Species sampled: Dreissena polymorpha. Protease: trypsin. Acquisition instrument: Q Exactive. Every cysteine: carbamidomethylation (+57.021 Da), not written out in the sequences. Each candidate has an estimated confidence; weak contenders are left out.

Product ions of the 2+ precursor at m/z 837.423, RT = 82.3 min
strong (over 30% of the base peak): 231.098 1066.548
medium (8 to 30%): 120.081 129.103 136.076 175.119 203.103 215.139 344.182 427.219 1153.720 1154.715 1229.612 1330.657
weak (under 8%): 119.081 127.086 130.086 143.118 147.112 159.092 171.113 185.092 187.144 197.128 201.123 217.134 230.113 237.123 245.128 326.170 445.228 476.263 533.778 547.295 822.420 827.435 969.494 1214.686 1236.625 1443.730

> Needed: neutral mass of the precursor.
It is 1672.831 Da, since (m/z − 1.00728) × 2 gives that value.

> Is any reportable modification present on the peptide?
No reportable modification.

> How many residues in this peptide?
Peptide length = 14 residues.

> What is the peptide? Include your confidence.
{"TELTYPFFQAFGPR": "almost certain, 99%"}

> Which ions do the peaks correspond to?
120.081 → Imm-F
136.076 → Imm-Y
175.119 → y1
187.144 → int. LT-CO
197.128 → int. LT-H2O
203.103 → a2
215.139 → int. LT
217.134 → int. PF-CO
231.098 → b2
245.128 → int. PF
326.170 → b3-H2O
344.182 → b3
427.219 → b4-H2O
445.228 → b4
476.263 → y4
533.778 → y9²⁺
547.295 → y5
822.420 → y7
969.494 → y8
1066.548 → y9
1229.612 → y10
1330.657 → y11
1443.730 → y12